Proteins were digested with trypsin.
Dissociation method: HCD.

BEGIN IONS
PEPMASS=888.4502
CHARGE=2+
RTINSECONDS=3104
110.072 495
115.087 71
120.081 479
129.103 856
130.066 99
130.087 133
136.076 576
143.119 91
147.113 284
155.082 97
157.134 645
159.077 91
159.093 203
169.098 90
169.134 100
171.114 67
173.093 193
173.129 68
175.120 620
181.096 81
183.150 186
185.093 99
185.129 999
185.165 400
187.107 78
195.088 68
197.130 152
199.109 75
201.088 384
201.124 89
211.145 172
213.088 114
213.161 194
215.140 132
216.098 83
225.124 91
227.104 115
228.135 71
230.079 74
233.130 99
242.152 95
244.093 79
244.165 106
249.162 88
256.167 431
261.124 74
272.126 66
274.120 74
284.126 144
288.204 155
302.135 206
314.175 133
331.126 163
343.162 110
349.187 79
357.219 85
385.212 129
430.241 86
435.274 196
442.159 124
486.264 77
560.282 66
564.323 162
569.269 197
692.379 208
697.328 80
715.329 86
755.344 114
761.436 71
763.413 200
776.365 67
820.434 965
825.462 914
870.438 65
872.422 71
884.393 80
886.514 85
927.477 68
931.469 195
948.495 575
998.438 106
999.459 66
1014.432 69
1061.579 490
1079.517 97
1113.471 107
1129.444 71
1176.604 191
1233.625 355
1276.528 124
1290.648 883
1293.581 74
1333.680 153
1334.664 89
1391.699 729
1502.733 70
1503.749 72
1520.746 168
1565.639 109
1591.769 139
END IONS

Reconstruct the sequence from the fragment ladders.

The 2+ precursor at m/z 888.4502 corresponds to a neutral mass of 1774.886 Da.

Reading from the C-terminal end, the y series starts at water plus a proton (19.018):
y1 175.120: +156.102 = R
y2 288.204: +113.084 = L/I
y3 435.274: +147.070 = F
y5 692.379: +257.105 = perhaps A + W, or E + Q (order unknown)
y6 763.413: +71.034 = A
y7 820.434: +57.021 = G
y8 948.495: +128.061 = Q
y9 1061.579: +113.084 = L/I
y10 1176.604: +115.025 = D
y11 1233.625: +57.021 = G
y12 1290.648: +57.023 = G
y13 1391.699: +101.051 = T
y14 1520.746: +129.047 = E
y15 1591.769: +71.023 = A
The whole peptide (MH+) lies 184.12 above the last y ion, matching perhaps A + L/I (order unknown)

b ions: N-terminus first, starting mass one proton (1.007):
b2 185.129: +184.122 = perhaps A + L/I (order unknown)
b3 256.167: +71.038 = A
b4 385.212: +129.045 = E
b? 715.329: +330.117 = residues left unassigned

From these steps alone: (184.122 Da)AETGGDLQGA(257.105 Da)FLR. L stands for leucine or isoleucine, which have the same mass.

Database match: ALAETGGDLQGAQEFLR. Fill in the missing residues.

AL weighs 184.121, for the gap of 184.122.
QE weighs 257.101, for the gap of 257.105.
Calculated mass 1774.885 Da; observed 1774.886 Da.

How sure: 99%
Assigned peaks:
immonium F: 120.081
a2: 157.134
int TG: 159.077
int AE-CO: 173.093
y1: 175.120
b2: 185.129
int AE: 201.088
int TGG: 216.098
int GGD: 230.079
int LQ: 242.152
b3: 256.167
int AET-H2O: 284.126
y2: 288.204
int AET: 302.135
int LAE: 314.175
int TGGD: 331.126
int GGDL: 343.162
b4: 385.212
y3: 435.274
y5: 692.379
b8: 715.329
y6: 763.413
y7: 820.434
y8-NH3: 931.469
y8: 948.495
y9: 1061.579
y10: 1176.604
y11: 1233.625
y12: 1290.648
y13: 1391.699
y14-H2O: 1502.733
y14-H2O isotope: 1503.749
y14: 1520.746
y15: 1591.769